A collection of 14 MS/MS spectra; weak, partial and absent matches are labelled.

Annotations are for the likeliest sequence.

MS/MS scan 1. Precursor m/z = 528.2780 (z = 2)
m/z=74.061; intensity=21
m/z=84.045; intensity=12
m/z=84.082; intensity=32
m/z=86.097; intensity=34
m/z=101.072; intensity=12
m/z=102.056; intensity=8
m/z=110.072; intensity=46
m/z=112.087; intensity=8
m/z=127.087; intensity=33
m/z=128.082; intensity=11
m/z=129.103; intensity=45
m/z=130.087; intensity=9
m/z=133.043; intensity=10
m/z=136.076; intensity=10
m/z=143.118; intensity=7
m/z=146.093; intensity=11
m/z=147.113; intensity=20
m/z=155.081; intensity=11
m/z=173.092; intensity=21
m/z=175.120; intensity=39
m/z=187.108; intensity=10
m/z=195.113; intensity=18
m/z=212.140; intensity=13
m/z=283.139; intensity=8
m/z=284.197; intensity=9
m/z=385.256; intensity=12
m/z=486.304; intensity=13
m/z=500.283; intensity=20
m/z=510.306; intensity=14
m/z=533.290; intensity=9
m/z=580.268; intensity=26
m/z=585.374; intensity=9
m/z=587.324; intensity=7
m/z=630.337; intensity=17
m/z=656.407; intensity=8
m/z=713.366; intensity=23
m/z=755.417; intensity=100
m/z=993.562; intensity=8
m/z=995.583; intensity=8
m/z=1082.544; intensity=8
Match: not identified

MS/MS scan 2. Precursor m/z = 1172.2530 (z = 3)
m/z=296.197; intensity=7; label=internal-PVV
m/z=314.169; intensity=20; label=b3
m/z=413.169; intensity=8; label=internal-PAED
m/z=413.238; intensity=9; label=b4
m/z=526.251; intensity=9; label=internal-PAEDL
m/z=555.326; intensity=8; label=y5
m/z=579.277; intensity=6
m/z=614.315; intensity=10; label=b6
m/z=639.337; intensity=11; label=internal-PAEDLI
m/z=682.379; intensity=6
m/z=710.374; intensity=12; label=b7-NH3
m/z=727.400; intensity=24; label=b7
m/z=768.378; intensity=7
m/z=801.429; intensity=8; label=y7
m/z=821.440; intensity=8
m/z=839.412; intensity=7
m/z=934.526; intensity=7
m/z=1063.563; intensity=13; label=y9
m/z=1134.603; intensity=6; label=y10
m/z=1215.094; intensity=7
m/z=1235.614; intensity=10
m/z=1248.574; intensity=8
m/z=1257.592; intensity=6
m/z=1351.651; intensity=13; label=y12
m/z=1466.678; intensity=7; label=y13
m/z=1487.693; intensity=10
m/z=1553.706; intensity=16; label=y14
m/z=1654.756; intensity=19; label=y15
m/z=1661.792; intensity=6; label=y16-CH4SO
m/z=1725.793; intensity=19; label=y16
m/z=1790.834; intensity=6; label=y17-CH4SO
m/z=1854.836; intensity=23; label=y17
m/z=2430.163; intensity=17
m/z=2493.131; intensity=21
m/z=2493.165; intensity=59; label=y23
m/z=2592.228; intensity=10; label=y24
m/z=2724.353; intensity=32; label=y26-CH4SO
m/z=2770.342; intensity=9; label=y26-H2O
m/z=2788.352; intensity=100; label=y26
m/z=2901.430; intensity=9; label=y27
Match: LAEVSNLPVVPAEDLIEATSDC[+57.0215]GAYVM[+15.9949]VHSALK
Probability: 0.99
Competing matches: -
Molecular formula: C153H248N38O52S2 | Bonds covered: 16 of 32 | Order not shown by the fragments: L1-E3, S5-N6, P8-V9, P11-I16, C22-G23, Y25-V26, M27-V28, H29-K33

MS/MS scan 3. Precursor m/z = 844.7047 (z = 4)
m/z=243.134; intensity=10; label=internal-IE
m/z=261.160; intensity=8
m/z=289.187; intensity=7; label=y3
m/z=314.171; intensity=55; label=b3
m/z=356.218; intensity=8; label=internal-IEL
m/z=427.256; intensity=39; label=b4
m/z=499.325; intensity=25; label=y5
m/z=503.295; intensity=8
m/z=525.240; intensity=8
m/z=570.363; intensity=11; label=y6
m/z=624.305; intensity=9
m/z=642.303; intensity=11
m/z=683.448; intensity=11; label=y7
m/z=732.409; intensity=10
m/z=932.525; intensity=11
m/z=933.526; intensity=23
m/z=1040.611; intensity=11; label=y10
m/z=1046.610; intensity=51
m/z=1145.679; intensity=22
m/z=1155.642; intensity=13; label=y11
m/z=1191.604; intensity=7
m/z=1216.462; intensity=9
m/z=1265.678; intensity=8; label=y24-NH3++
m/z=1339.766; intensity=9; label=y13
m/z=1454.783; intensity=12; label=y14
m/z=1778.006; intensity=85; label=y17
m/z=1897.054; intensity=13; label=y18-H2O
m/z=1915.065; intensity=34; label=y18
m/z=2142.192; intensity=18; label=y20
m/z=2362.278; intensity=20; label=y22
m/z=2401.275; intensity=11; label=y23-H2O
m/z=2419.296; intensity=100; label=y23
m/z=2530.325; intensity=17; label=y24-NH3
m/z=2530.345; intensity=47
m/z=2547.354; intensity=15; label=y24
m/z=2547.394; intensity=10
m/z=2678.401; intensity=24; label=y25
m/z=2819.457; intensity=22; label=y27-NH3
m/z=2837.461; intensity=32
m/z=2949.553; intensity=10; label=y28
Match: AIELLGTMQGGYNIHPLIDALDNDKLAPIAAK
Probability: 0.99
Competing matches: -
Molecular formula: C151H247N39O46S | Bonds covered: 17 of 31 | Order not shown by the fragments: A1-E3, L5-T7, G11-Y12, N13-I14, P16-I18, A20-L21, N23-K25, P28-I29, A30-K32

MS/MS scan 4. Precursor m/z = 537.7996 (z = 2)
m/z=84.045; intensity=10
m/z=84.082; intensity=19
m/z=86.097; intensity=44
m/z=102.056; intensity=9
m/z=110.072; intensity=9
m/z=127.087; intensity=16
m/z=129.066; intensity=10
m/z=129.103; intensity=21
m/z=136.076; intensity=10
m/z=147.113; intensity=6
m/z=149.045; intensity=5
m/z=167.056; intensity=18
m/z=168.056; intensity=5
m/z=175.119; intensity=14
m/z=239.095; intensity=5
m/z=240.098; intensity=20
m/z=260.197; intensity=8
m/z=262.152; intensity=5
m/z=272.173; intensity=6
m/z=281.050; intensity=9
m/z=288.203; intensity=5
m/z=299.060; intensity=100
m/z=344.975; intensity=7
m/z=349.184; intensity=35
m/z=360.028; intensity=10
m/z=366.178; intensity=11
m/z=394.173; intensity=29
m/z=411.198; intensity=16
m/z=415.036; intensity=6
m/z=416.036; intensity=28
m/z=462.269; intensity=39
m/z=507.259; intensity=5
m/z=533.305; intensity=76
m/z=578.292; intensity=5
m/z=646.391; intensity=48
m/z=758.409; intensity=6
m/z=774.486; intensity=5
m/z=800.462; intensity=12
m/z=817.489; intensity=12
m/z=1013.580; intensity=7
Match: unassigned

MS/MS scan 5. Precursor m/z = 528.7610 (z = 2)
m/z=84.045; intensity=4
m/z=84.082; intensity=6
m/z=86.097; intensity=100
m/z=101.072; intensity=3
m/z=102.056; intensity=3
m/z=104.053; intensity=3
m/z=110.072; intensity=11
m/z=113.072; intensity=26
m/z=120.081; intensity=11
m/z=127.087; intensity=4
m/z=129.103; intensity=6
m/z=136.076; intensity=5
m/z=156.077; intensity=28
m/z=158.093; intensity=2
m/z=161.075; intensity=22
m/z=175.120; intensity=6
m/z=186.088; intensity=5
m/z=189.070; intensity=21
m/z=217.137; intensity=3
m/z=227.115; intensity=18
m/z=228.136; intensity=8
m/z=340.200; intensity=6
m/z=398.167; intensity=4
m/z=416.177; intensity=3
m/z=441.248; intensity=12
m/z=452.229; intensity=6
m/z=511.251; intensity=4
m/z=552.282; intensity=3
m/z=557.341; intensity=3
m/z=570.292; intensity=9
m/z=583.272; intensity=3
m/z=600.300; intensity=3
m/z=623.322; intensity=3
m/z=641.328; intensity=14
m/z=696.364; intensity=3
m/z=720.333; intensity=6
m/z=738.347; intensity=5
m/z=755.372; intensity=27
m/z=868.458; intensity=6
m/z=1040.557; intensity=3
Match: unknown

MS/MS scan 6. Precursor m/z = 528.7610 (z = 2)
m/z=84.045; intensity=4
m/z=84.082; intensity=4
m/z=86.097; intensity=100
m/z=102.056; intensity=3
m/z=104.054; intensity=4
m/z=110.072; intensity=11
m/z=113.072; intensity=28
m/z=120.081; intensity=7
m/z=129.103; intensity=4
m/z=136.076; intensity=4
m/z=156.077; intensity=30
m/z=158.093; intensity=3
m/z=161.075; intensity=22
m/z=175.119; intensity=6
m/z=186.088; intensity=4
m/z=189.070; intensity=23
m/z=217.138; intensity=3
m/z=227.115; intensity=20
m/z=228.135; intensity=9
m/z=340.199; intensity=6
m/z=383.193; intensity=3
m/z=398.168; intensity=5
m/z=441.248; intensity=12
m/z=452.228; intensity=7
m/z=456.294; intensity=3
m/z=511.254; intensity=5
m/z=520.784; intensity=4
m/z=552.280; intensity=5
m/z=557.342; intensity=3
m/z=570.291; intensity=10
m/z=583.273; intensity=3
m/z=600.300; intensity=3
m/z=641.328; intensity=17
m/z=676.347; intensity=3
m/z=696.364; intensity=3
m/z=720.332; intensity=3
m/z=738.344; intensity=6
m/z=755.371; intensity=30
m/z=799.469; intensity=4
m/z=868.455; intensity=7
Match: unassigned

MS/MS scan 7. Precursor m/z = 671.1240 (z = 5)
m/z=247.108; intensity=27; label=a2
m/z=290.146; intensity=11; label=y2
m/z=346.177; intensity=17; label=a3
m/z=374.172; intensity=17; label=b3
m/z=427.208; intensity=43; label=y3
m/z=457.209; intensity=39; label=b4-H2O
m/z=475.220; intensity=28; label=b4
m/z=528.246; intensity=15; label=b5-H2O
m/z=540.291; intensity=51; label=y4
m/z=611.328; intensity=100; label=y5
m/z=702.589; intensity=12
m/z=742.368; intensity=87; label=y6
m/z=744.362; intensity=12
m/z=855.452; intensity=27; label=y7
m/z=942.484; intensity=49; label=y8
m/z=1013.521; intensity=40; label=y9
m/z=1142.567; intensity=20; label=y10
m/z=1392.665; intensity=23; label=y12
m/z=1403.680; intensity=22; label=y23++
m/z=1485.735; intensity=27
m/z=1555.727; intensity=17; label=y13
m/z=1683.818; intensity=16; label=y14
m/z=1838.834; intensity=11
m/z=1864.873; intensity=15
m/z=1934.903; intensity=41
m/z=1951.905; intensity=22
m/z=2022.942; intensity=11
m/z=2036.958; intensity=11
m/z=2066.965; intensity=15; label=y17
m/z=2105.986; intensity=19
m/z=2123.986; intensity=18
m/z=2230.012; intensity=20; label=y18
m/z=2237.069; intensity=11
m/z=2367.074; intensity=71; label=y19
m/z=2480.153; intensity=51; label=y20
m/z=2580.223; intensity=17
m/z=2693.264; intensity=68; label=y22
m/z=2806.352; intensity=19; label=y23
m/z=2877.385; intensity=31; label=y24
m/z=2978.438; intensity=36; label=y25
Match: [-17.0265]-QYVTALNVIHYMHDKYSYEASLMALHDR
Probability: 0.99
Competing matches: -
Molecular formula: C151H223N39O44S2 | Bonds covered: 20 of 27 | Order not shown by the fragments: Q1-V3, N7-V8, M12-D14, S17-Y18, D27-R28

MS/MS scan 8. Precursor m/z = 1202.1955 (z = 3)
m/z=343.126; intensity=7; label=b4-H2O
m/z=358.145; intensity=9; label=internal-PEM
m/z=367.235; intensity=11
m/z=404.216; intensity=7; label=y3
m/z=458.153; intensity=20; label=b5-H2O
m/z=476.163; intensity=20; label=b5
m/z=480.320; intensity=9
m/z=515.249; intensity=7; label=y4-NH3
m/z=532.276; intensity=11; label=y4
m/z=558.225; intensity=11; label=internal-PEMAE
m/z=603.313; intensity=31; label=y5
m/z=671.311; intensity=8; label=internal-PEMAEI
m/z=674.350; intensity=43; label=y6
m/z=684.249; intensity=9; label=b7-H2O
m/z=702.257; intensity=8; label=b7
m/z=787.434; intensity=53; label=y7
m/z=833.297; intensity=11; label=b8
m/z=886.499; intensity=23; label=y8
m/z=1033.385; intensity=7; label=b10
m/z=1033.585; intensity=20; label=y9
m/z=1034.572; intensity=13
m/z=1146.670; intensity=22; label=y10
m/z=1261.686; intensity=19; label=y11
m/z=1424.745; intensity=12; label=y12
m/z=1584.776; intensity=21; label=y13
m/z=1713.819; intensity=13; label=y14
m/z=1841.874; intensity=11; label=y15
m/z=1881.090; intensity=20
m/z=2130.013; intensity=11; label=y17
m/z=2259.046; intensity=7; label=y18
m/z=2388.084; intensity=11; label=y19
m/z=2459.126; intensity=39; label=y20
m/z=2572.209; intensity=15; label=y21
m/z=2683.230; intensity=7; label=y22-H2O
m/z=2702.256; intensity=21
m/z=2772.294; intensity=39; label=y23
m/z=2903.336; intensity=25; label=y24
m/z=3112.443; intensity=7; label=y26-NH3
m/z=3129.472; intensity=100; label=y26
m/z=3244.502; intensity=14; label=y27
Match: SGTDDPEMAEIAEEC[+57.0215]KQEC[+57.0215]YDLFVLAAQQEK
Probability: 0.99
Competing matches: -
Molecular formula: C151H234N38O58S3 | Bonds covered: 22 of 30 | Order not shown by the fragments: S1-D4, P6-E7, A9-E10, C15-K16, Q29-K31

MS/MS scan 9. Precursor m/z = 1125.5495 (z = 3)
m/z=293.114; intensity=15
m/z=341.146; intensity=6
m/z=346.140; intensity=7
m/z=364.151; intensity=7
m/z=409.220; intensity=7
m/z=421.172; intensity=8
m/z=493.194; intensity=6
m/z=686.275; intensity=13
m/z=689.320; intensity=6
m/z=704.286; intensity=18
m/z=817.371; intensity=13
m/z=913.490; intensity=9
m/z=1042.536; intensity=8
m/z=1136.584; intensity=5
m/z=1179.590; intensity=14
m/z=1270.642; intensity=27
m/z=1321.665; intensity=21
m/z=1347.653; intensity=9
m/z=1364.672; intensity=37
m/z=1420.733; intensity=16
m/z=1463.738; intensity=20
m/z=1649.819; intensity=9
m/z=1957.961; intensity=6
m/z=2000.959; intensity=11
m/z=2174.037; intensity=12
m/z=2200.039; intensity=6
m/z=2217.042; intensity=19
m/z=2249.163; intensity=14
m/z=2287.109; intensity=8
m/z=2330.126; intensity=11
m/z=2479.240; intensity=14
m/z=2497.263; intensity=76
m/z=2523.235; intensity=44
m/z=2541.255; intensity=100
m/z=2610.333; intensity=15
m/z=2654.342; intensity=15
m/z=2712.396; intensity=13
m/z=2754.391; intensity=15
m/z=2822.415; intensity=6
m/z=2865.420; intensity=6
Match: no confident match

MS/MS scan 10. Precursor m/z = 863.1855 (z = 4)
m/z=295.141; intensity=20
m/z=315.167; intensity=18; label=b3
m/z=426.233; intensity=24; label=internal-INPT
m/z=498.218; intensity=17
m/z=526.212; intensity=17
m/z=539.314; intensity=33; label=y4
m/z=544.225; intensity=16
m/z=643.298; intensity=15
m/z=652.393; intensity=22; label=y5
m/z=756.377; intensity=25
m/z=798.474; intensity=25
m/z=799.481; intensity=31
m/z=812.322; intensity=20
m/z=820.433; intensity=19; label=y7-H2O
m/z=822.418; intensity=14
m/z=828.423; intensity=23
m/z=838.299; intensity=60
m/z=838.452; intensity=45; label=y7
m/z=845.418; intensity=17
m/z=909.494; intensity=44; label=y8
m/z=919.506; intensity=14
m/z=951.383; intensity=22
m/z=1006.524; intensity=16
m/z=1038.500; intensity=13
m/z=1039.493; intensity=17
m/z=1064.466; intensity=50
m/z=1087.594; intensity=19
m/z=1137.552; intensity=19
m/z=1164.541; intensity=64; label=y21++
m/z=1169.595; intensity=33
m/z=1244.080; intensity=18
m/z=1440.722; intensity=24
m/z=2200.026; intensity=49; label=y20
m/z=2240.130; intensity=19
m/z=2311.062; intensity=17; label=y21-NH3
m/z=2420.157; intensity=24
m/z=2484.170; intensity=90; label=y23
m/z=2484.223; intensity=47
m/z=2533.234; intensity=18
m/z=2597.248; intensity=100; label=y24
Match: SINPTINIIGVQSENVHGM[+15.9949]AASYQAGEIINHR
Probability: 0.90
Competing matches: -
Molecular formula: C147H237N45O49S | Bonds covered: 9 of 31 | Order not shown by the fragments: S1-N3, P4-I8, G10-V11, S13-Q24, G26-E27, I29-R32

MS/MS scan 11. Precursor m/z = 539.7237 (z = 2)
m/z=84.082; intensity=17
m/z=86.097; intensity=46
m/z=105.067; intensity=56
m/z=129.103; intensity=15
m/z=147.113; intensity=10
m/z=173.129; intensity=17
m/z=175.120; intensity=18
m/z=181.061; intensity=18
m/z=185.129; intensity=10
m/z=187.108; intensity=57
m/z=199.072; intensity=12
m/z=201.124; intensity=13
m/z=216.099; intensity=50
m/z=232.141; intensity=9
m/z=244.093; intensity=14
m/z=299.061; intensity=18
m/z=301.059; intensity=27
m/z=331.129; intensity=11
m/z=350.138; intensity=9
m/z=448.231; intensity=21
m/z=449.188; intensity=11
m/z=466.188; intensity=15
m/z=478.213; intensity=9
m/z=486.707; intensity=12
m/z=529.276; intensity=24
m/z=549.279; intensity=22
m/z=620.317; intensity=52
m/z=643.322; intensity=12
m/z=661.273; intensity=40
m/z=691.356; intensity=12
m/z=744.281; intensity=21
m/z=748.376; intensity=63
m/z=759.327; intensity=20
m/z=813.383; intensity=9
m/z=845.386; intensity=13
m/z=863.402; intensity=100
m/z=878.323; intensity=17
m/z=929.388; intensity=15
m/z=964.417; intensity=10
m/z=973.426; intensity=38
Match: unassigned

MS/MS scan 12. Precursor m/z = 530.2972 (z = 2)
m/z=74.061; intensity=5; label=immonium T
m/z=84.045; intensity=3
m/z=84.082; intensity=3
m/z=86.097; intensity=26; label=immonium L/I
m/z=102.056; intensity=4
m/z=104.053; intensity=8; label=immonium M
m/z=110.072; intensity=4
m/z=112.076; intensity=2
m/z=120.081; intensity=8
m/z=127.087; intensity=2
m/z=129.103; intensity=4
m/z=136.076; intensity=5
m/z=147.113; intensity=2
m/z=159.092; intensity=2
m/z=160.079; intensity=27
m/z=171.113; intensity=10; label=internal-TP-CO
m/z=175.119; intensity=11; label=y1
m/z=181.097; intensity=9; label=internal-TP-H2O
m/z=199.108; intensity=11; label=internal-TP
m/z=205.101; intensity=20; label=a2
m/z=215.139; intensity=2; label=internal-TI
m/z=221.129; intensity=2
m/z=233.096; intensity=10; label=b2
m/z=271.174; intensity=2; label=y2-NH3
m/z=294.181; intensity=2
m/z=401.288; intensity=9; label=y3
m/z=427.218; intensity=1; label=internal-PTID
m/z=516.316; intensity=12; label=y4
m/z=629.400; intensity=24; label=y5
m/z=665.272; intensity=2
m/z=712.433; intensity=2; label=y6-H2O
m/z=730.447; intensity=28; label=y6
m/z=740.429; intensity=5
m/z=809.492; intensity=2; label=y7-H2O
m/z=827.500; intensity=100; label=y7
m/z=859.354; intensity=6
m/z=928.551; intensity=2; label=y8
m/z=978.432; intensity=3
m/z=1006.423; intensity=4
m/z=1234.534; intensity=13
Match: MTPTIDLLR
Probability: 0.99
Competing matches: -
Molecular formula: C46H82N12O14S | Bonds covered: 7 of 8 | Order not shown by the fragments: none

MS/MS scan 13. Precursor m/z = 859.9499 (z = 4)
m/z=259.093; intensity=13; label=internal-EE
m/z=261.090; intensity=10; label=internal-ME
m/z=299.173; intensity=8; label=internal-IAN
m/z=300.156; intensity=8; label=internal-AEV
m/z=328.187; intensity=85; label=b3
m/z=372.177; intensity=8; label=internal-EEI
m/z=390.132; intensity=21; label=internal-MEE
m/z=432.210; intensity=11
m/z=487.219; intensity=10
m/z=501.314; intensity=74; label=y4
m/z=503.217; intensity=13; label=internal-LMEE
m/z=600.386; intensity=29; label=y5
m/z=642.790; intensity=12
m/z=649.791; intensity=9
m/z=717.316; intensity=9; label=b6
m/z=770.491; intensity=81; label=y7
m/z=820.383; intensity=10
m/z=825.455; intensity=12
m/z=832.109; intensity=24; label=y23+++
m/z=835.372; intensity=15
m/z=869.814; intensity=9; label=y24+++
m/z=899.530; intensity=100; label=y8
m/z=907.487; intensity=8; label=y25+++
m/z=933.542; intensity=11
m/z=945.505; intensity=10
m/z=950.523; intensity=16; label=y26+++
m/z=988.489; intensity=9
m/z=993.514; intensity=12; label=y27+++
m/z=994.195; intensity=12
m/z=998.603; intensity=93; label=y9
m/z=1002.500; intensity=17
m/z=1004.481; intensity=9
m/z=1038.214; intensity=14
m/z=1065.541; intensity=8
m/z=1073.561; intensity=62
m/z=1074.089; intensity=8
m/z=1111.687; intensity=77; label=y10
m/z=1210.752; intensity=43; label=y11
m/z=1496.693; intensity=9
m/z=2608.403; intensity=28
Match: DVLMEEIIANYHANAQDAEVVLVEGLVPTRK
Probability: 0.90
Competing matches: -
Molecular formula: C151H246N40O49S | Bonds covered: 13 of 30 | Order not shown by the fragments: D1-L3, A9-V20, G25-L26, P28-K31

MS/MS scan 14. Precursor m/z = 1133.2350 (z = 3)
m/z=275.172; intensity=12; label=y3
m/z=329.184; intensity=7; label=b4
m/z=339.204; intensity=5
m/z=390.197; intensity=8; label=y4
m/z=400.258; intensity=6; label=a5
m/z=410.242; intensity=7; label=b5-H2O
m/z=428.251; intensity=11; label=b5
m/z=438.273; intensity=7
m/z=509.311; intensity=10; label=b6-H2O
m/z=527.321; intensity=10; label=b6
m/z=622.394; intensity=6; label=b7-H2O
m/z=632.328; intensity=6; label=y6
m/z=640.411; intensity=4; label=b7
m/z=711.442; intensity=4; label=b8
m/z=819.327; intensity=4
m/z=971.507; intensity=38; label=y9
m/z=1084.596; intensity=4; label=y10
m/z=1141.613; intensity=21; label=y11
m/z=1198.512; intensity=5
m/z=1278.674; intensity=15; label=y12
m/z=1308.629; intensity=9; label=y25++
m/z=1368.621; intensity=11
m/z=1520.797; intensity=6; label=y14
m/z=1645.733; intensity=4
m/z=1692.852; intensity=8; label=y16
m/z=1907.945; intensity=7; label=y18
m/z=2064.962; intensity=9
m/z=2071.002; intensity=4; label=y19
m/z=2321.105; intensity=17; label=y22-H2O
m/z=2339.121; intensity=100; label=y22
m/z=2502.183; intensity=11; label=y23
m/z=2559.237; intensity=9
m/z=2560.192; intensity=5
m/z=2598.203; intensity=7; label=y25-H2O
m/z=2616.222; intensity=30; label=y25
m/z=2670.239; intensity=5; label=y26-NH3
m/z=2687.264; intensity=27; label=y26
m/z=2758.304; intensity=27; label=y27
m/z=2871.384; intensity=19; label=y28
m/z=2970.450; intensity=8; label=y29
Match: ASLGVVIAAGGYPGNYNTGDEIHGLPLEEIDGAK
Probability: 0.99
Competing matches: -
Molecular formula: C150H233N39O51 | Bonds covered: 19 of 33 | Order not shown by the fragments: A1-G4, P13-N15, N17-T18, G19-D20, E21-I22, P26-E28, E29-I30, G32-K34

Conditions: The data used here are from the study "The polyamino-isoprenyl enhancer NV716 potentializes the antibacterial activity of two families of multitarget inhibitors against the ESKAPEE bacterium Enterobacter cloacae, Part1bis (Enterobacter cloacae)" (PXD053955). The sample is from Enterobacter cloacae. The study tests whether the membrane-permeabilizing enhancer NV716 lets oxadiazolone (OX) and cyclipostin/cyclophostin (CyC) inhibitors act on Enterobacter cloacae. It identifies their protein targets by click-chemistry activity-based protein profiling. Cultures were treated with alkyne probes iBPyneOX or CyC32yne plus NV716, or DMSO plus NV716 as the control. Biotin-clicked proteins were enriched on streptavidin and compared by label-free quantification. Proteins were digested with trypsin. Mass spectrometer used: Q Exactive Plus. Charge deconvolution was applied to those fragments whose charge was readable.